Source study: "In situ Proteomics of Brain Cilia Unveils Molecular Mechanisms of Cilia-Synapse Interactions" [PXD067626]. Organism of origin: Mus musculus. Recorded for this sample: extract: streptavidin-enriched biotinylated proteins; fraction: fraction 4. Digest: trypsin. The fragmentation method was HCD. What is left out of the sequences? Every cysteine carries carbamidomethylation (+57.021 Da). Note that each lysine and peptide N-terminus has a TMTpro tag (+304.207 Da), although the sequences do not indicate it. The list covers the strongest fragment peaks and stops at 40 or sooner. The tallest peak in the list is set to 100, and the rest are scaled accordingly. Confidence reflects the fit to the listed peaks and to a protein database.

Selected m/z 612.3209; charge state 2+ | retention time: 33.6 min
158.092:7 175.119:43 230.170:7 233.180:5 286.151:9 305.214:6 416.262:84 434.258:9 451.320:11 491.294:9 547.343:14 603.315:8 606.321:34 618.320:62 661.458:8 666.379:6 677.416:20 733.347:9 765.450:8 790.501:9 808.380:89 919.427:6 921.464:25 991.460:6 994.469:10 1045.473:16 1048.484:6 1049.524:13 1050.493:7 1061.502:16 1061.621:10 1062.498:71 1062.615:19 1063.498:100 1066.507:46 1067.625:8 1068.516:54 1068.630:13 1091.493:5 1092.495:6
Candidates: {"WDSDLQR": "almost certain"}
Modified residues: only the fixed ones
Molecular formula: C47[13C]7H83N13[15N]2O17
Theoretical neutral mass: 1222.6267 Da
Precursor mass error: +0.5 ppm
Bond coverage: 5 of 6
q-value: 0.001
Ions assigned: [(808.38, "b4"), (416.26, "y3"), (618.32, "y5"), (175.12, "y1"), (606.32, "b2"), (921.46, "b5"), (1049.52, "b6"), (491.29, "b1"), (286.15, "y2-NH3"), (733.35, "y6"), (603.32, "prec-H2O^2"), (158.09, "y1-NH3"), (305.21, "whole tag")]